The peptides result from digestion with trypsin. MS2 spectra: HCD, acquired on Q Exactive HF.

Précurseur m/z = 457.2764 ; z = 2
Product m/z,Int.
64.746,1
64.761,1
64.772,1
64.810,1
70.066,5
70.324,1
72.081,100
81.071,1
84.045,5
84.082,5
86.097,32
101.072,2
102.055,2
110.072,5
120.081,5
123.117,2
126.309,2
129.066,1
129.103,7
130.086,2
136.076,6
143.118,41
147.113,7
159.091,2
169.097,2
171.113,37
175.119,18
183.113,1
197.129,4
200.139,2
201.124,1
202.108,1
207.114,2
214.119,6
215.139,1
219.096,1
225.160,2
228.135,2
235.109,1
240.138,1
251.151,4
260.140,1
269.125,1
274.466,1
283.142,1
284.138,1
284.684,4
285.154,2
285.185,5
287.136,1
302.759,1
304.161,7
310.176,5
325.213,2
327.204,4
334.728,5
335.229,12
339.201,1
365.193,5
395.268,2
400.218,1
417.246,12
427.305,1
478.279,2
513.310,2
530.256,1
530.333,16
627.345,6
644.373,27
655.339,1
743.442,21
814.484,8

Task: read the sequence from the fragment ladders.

A neutral mass of 912.538 Da follows from the precursor at m/z 457.2764 with charge 2+.

y ladder from the C-terminus, baseline water + proton = 19.018:
y1 175.119: +156.101 = R
y2 304.161: +129.042 = E
y3 417.246: +113.085 = L/I
y4 530.333: +113.087 = L/I
y5 644.373: +114.040 = N
y6 743.442: +99.069 = V
y7 814.484: +71.042 = A
MH+ - last y ion: 99.06 = V

So the match is VAVNLLER, and its mass works out to 912.539 Da. The mass differences alone cannot distinguish L from I.

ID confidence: almost certain
Marked peaks: 72.081 (immonium V), 84.045 (immonium E-H2O), 86.097 (immonium L/I), 102.055 (immonium E), 143.118 (a2), 171.113 (b2), 175.119 (y1), 200.139 (internal NL-CO), 214.119 (internal VN), 228.135 (internal NL), 285.154 (internal AVN), 287.136 (y2-NH3), 304.161 (y2), 327.204 (internal VNL), 400.218 (y3-NH3), 417.246 (y3), 530.333 (y4), 627.345 (y5-NH3), 644.373 (y5), 743.442 (y6), 814.484 (y7)